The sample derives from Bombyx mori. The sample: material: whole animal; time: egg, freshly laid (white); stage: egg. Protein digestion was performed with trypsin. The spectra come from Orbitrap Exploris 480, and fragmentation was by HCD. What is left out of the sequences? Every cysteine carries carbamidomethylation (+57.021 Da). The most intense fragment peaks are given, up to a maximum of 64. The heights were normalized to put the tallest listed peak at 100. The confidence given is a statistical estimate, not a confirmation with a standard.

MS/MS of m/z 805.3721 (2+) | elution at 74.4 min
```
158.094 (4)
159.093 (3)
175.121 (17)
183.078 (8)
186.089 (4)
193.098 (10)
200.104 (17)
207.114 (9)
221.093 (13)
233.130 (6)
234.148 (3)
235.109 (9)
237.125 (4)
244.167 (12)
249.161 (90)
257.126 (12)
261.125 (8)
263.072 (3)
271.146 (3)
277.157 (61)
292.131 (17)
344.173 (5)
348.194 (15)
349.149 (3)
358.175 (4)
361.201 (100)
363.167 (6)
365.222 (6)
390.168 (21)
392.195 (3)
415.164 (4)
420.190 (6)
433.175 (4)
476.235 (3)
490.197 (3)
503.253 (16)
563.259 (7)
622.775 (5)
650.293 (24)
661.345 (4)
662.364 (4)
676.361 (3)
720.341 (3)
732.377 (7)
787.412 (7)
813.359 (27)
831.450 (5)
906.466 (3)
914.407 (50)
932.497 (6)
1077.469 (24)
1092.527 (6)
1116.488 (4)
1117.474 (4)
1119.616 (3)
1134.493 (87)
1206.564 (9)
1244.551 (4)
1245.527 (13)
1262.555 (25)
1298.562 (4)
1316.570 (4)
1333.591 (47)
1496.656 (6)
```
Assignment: IYAQGYTYSSDWR (99%)
Modified residues: none | Precursor error: +5.4 ppm | Cleavages seen: 11 of 12 | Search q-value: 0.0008 | Peptide ends: one end was not made by the enzyme
What each peak is: 158.094 is y1-NH3, 159.093 is Imm-W, 175.121 is y1, 186.089 is int(QG), 193.098 is int(GY-CO), 200.104 is int(AQ), 207.114 is int(YA-CO), 221.093 is int(GY), 235.109 is int(YA), 249.161 is a2, 257.126 is int(AQG), 277.157 is b2, 344.173 is y2-NH3, 348.194 is b3, 361.201 is y2, 363.167 is int(YAQ), 420.190 is int(YAQG), 563.259 is y4, 622.775 is y10-H2O^2, 650.293 is y5, 813.359 is y6, 914.407 is y7, 1077.469 is y8, 1134.493 is y9, 1244.551 is y10-H2O, 1245.527 is y10-NH3, 1262.555 is y10, 1316.570 is y11-NH3, 1333.591 is y11, 1496.656 is y12